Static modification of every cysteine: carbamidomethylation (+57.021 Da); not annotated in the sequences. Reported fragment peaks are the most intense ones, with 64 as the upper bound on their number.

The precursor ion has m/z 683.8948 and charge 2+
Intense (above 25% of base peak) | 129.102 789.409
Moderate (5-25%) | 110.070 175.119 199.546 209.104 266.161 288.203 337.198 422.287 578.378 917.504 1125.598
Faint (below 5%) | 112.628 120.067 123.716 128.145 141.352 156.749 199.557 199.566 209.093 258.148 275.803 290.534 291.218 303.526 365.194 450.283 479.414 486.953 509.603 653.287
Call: LKAHKPTSSELR, probability 90%
Precursor error: +1.6 ppm
Share of listed intensity explained: 67%
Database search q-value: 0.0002
Peak identities: [(175.12, "y_1"), (288.20, "y_2"), (789.41, "y_7"), (917.50, "y_8"), (1125.60, "y_10"), (450.28, "b_4"), (578.38, "b_5"), (422.29, "a_4"), (209.10, "internal-AH"), (266.16, "internal-HK"), (337.20, "internal-KAH"), (110.07, "H immonium")]

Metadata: Sample origin: Schistosoma mansoni. The study maps the proteins of the esophagus and gut of adult Schistosoma mansoni to find vaccine candidates targeted by protective immunity. Dissected esophageal fragments and male heads were compared by shotgun proteomics with the posterior third of the male body, used as a reference proteome for relative quantification. Sample details: material: esophageal fragment; time: adult, 45 days after mouse infection. Protease: trypsin.